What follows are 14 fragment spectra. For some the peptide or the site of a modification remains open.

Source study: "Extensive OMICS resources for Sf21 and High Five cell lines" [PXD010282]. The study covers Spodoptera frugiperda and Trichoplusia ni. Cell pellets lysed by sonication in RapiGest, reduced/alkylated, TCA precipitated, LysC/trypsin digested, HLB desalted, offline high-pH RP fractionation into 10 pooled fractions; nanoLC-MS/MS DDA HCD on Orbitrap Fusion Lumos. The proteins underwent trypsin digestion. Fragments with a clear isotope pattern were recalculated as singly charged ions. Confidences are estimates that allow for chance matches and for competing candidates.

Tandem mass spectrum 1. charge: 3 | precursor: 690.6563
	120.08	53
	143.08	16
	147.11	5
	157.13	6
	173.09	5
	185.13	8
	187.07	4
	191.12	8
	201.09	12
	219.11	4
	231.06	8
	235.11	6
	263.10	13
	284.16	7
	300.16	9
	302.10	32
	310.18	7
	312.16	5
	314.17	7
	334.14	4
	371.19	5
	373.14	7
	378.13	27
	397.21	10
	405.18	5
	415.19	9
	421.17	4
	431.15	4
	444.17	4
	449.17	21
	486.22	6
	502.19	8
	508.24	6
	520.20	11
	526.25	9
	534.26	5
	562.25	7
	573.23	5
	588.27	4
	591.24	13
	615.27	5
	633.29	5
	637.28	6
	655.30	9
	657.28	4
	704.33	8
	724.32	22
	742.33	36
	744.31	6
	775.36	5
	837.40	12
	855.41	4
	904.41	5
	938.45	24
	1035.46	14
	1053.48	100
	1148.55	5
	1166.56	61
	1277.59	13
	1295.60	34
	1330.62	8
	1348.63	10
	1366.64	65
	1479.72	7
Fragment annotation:
- y1, 147.11
- y2, 310.18
- y3, 397.21
- y4, 526.25
- y5, 655.30
- y6, 742.33
- y7, 855.41
- y8, 938.45
- y9, 1053.48
- y10, 1166.56
- y11, 1295.60
- y12, 1366.64
- y13, 1479.72
- b2, 143.08
- b4, 405.18
- b5, 520.20
- b6, 591.24
- b7, 704.33
- b8, 775.36
- b9, 904.41
- y4-18, 508.24
- y5-18, 637.28
- y6-18, 724.32
- y7-18, 837.40
- y9-18, 1035.46
- y10-18, 1148.55
- y11-18, 1277.59
- y12-18, 1348.63
- b5-18, 502.19
- b6-18, 573.23
- internal-AI-28, 157.13
- internal-AE-28, 173.09
- internal-AI, 185.13
- internal-DA, 187.07
- internal-AF-28, 191.12
- internal-AE, 201.09
- internal-AF, 219.11
- internal-DD, 231.06
- internal-FD-28, 235.11
- internal-FD, 263.10
- internal-T[Dehydrated]LS, 284.16
- internal-DAI, 300.16
- internal-DDA, 302.10
- internal-LDT[Dehydrated], 312.16
- internal-IAE, 314.17
- internal-AFD, 334.14
- internal-DAIA, 371.19
- internal-FDD, 378.13
- internal-AFDD, 449.17
- immonium F, 120.08
Potential peptides:
#1 AAFDDAIAELDT[Dehydrated]LSEESYK (prob. 85%)
Modified residues: dehydration on T12; Elemental formula: C91H136N20O35; Neutral mass: 2068.947 Da; Order not fixed by the main ion series: F3-D4

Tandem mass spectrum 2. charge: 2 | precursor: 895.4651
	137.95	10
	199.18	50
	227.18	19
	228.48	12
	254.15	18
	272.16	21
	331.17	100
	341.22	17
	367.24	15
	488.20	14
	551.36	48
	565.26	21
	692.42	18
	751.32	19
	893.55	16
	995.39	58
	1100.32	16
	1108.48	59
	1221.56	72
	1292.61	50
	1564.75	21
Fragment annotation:
- y4, 565.26
- y6, 751.32
- y8, 995.39
- y9, 1108.48
- y10, 1221.56
- b2, 227.18
- y2-18, 331.17
- b6-18, 551.36
- a2, 199.18
- internal-LGT-18, 254.15
- internal-LGT, 272.16
Potential peptides:
#1 ILGTLALIDEGETDW[Oxidation]K (prob. 40%)
Neutral mass: 1788.916 Da

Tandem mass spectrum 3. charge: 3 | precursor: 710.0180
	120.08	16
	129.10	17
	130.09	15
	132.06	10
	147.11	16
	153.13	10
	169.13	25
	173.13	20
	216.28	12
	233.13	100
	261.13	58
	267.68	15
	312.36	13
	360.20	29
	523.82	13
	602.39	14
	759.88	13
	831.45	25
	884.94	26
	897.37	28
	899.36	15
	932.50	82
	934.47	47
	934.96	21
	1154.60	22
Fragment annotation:
- y1, 147.11
- y6, 602.39
- y8, 831.45
- y9, 932.50
- y17(2+), 884.94
- y18(2+), 934.47
- b2, 261.13
- b3, 360.20
- b8, 897.37
- y1-18, 129.10
- y1-17, 130.09
- a2, 233.13
Potential peptides:
#1 M[Oxidation]LVDDIGDVTVTNDGATILK and a sodium ion in place of a proton (+21.982 Da), position not fixed by the fragments (prob. 40%)
Neutral mass: 2127.032 Da

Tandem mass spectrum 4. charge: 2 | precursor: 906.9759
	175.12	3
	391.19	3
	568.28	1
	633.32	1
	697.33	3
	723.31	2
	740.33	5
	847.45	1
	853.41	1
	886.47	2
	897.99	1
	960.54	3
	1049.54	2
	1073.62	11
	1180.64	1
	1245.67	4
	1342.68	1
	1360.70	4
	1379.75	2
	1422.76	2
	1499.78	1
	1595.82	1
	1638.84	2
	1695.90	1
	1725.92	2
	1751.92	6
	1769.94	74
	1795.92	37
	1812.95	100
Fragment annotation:
- y1, 175.12
- y3, 391.19
- y5, 633.32
- y7, 847.45
- y8, 960.54
- y9, 1073.62
- y11, 1245.67
- y12, 1360.70
- b5, 568.28
- b7, 740.33
- b8, 853.41
- b11, 1180.64
- b13, 1422.76
- b15, 1638.84
- y12-18, 1342.68
- y13-17, 1499.78
- y15-17, 1695.90
- b7-17, 723.31
- b10-18, 1049.54
- prec, 1812.95
Potential peptides:
#1 [Carbamyl]-GPVRDGDILTLLESER (prob. 85%)
Modified residues: carbamylation on the N-terminus; Elemental formula: C76H129N23O28; Neutral mass: 1811.937 Da; Order not fixed by the main ion series: G1-R4, G6-D7, T10-L11, L12-E13, S14-E15

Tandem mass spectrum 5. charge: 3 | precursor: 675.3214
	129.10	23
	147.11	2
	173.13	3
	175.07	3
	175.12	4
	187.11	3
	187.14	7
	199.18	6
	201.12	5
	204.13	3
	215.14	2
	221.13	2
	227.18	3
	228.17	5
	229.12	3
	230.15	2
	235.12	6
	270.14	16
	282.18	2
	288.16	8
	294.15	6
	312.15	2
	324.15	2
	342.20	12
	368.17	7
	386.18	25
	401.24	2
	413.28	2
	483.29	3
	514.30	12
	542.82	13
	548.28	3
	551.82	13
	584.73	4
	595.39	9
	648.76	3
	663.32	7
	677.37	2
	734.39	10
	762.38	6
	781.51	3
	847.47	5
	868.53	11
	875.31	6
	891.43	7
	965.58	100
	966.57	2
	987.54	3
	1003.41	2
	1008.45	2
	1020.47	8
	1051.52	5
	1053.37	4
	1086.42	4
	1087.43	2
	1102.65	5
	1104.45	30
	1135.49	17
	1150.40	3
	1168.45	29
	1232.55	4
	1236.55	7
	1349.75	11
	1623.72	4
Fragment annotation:
- y1, 147.11
- y2, 294.15
- y9, 1168.45
- y9(2+), 584.73
- y10(2+), 648.76
- y13, 1623.72
- b2, 175.07
- b3, 288.16
- b4, 401.24
- y1-18, 129.10
- y2-64, 230.15
- y8-18, 1053.37
- y9-64, 1104.45
- y10-64, 1232.55
- b3-18, 270.14
Potential peptides:
#1 SSIILDVKPW[Oxidation]DDETDM[Oxidation]K (prob. 15%)
#2 SSILLDVKPW[Oxidation]DDETDM[Oxidation]K (prob. 15%)
The sequence fits with Ile and with Leu.
Neutral mass: 2022.942 Da

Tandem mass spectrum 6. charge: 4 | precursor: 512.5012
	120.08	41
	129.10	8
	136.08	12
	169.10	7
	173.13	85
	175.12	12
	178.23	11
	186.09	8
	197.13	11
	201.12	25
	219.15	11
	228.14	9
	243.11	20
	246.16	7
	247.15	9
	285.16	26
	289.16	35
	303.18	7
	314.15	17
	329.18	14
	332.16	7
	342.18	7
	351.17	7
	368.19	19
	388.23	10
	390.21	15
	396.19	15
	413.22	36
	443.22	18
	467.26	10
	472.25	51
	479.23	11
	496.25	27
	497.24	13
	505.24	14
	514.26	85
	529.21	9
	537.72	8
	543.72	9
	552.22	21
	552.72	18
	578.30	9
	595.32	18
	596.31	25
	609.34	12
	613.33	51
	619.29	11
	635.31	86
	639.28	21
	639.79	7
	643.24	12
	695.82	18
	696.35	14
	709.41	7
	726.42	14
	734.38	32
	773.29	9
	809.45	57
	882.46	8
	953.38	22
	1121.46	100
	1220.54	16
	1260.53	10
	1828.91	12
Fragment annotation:
- y1, 175.12
- y2, 303.18
- y3, 390.21
- y5, 643.24
- y7, 953.38
- y9, 1121.46
- y10, 1220.54
- b2, 201.12
- b3, 329.18
- b4, 443.22
- b5, 514.26
- b6, 613.33
- b7, 726.42
- y9-18(2+), 552.22
- y9-17(2+), 552.72
- b5-18, 496.25
- b5-17, 497.24
- b6-18, 595.32
- b6-17, 596.31
- b8-18, 809.45
- a2, 173.13
- internal-PA, 169.10
- internal-NA, 186.09
- internal-VP, 197.13
- internal-VQ, 228.14
- internal-QN, 243.11
- internal-NAV, 285.16
- internal-QNA, 314.15
- internal-PAY, 332.16
- internal-VQN, 342.18
- internal-VQNA, 413.22
- internal-PAYF, 479.23
- immonium F, 120.08
- immonium Y, 136.08
Potential peptides:
#1 TVQNAVITVPAYFNDSQR plus an aluminium ion in place of three protons (+23.958 Da), site not determined (prob. 90%)
Neutral mass: 2045.976 Da

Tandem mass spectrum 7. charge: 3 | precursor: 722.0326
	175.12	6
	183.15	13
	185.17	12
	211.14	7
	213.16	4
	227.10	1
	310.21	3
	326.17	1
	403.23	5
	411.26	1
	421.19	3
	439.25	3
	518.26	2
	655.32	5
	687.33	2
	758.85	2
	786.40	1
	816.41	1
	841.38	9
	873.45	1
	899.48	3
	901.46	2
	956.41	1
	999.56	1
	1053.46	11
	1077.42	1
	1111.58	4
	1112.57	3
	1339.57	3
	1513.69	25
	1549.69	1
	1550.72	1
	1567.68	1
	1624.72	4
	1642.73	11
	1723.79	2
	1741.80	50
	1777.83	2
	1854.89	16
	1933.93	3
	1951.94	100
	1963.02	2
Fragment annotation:
- y1, 175.12
- y3, 403.23
- y4, 518.26
- y5, 655.32
- y7, 841.38
- y7(2+), 421.19
- y8, 956.41
- y9, 1053.46
- y13, 1513.69
- y14, 1642.73
- y15, 1741.80
- y16, 1854.89
- y17, 1951.94
- b2, 213.16
- b3, 310.21
- b8, 899.48
- y14-18, 1624.72
- y15-18, 1723.79
- y17-18, 1933.93
- a2, 185.17
- internal-PI-28, 183.15
- internal-PI, 211.14
- internal-EP, 227.10
- internal-VEP, 326.17
- internal-PIVE, 439.25
- internal-PIVEPE[Cation:Na], 687.33
Potential peptides:
#1 IVPIVEPEVLPDGEHDLDR with a sodium ion in place of a proton (+21.982 Da) (unlocalised) (prob. 90%)
Neutral mass: 2163.076 Da

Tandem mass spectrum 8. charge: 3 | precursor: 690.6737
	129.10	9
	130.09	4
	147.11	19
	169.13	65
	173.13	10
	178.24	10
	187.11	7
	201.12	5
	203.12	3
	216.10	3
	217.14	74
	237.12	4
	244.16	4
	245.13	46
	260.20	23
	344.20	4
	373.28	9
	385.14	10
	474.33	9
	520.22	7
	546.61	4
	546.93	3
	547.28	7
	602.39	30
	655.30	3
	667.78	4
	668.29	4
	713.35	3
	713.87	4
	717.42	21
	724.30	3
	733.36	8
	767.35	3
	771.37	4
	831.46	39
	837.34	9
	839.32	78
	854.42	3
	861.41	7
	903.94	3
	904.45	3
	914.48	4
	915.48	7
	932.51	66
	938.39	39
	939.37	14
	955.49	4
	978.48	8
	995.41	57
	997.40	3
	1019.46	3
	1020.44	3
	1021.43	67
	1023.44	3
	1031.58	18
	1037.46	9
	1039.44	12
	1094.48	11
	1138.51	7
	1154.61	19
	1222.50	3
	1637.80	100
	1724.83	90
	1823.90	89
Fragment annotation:
- y1, 147.11
- y2, 260.20
- y3, 373.28
- y4, 474.33
- y6, 602.39
- y7, 717.42
- y8, 831.46
- y9, 932.51
- y10, 1031.58
- b2, 245.13
- b3, 344.20
- b7, 724.30
- b8, 839.32
- b9, 938.39
- b10, 1039.44
- b11, 1138.51
- y1-18, 129.10
- y1-17, 130.09
- y9-18, 914.48
- y9-17, 915.48
- y18-18(2+), 904.45
- b10-18, 1021.43
- a2, 217.14
- internal-VT-28, 173.13
- internal-VS, 187.11
- internal-VT, 201.12
- internal-TN, 216.10
Potential peptides:
#1 LMVSPDGDVTVTNDGATILK with an aluminium ion in place of three protons (+23.958 Da); the site is not settled (prob. 90%)
Neutral mass: 2068.999 Da

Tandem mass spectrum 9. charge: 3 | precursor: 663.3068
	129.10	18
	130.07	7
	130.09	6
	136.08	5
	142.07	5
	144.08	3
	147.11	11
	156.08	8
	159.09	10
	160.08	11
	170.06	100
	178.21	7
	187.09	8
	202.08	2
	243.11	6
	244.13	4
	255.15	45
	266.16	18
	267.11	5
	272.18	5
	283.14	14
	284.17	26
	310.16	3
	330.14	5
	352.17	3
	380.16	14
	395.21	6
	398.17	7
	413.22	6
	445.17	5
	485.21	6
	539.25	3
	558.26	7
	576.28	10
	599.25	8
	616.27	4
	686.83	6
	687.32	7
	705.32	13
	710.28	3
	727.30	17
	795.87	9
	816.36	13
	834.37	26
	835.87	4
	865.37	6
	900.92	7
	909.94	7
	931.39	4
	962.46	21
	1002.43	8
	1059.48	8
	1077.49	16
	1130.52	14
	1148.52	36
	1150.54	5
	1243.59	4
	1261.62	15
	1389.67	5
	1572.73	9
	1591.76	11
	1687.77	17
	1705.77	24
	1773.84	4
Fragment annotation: nothing assigned
Potential peptides: unknown
Neutral mass: 1986.899 Da

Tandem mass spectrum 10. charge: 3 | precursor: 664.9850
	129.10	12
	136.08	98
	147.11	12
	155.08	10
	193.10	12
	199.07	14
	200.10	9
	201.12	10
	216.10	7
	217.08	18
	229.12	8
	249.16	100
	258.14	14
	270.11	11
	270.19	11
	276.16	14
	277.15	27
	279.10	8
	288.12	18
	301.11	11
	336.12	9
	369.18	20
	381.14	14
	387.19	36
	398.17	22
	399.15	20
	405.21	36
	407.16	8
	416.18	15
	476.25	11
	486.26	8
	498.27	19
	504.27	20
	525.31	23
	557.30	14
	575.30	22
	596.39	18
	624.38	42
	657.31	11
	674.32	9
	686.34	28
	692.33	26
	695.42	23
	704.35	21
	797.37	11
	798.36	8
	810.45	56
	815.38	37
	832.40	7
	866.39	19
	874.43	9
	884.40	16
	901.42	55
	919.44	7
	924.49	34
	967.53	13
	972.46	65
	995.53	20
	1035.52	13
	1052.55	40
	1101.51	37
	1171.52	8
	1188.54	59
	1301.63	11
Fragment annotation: nothing assigned
Potential peptides: no peptide assigned
Neutral mass: 1991.933 Da

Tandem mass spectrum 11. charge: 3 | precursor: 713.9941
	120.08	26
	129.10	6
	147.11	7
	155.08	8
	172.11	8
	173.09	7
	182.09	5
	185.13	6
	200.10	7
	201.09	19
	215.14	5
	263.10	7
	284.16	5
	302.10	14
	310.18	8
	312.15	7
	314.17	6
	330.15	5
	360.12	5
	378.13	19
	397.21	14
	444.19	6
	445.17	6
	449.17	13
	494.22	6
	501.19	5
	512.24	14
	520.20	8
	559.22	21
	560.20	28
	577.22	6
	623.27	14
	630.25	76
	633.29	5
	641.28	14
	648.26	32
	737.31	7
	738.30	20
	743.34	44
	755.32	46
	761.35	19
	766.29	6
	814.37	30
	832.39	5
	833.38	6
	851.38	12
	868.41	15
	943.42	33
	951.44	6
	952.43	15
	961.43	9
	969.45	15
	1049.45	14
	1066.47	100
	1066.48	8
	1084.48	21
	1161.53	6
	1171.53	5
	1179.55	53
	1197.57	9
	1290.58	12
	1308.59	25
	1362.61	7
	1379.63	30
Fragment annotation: nothing assigned
Potential peptides: unassigned
Neutral mass: 2138.960 Da

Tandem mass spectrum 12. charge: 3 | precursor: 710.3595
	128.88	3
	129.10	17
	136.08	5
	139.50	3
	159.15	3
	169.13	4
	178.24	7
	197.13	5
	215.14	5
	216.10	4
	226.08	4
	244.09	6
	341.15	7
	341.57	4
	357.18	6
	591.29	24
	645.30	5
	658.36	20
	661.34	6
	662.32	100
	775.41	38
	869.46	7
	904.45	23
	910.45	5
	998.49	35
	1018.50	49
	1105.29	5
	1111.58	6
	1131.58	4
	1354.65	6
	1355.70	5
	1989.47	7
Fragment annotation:
- y5, 591.29
- y6, 662.32
- y7, 775.41
- y8, 904.45
- y9, 1018.50
- y10, 1131.58
- b5, 658.36
- b7, 869.46
- b8, 998.49
- b9, 1111.58
- y6-17, 645.30
- internal-NT, 216.10
- internal-NE, 244.09
- internal-PNE, 341.15
- internal-NEI, 357.18
Potential peptides:
#1 KVW[Oxidation]LDPNEINEIANTNSR (prob. 35%)
Neutral mass: 2128.057 Da

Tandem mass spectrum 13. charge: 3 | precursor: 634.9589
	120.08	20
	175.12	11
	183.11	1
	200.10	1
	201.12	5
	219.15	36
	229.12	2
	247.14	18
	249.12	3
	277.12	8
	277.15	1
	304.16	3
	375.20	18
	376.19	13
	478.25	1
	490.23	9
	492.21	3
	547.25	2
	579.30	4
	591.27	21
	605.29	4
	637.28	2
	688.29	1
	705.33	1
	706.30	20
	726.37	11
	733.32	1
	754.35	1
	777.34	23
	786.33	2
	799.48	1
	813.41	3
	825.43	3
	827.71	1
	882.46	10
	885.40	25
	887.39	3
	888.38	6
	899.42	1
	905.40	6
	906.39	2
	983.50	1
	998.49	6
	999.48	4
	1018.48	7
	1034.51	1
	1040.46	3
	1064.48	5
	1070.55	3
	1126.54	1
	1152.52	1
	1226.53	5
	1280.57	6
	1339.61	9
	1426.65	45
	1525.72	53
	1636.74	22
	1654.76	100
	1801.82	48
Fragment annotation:
- y1, 175.12
- y2, 304.16
- y3, 375.20
- y4, 490.23
- y5, 591.27
- y6, 706.30
- y7, 777.34
- y8, 905.40
- y9, 1018.48
- b2, 247.14
- b3, 376.19
- b8, 885.40
- b9, 998.49
- b10, 1126.54
- y6-18, 688.29
- y8-18, 887.39
- y8-17, 888.38
- a2, 219.15
- immonium F, 120.08
Potential peptides:
#1 VFEVSLADLQADTDAER plus an aluminium ion in place of three protons (+23.958 Da), site not determined (prob. 90%)
Protein's organism: Spodoptera frugiperda; Neutral mass: 1901.855 Da

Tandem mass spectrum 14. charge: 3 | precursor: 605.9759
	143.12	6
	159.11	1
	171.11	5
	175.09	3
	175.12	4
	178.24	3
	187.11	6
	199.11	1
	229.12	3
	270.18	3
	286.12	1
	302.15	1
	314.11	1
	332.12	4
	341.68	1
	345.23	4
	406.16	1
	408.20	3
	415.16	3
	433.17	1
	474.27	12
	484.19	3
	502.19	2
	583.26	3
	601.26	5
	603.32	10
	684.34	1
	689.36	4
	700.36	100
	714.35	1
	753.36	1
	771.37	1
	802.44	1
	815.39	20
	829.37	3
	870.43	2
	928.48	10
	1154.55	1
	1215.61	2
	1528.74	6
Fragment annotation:
- y1, 175.12
- y3, 345.23
- y4, 474.27
- y5, 603.32
- y6, 700.36
- y7, 815.39
- y7(2+), 408.20
- y8, 928.48
- y11, 1215.61
- b2, 171.11
- b3, 270.18
- b14, 1528.74
- y6-18(2+), 341.68
- b6-18, 684.34
- b7-18, 771.37
- b8-18, 870.43
- a2, 143.12
- internal-SV-28, 159.11
- internal-SV, 187.11
- internal-LD, 229.12
- internal-VW[Oxidation], 302.15
- internal-W[Oxidation]E-18, 314.11
- internal-W[Oxidation]E, 332.12
- internal-W[Oxidation]ET-18, 415.16
- internal-W[Oxidation]ET, 433.17
Potential peptides:
#1 GLVW[Oxidation]ETSVLDPEEGIR (prob. 70%)
Neutral mass: 1814.906 Da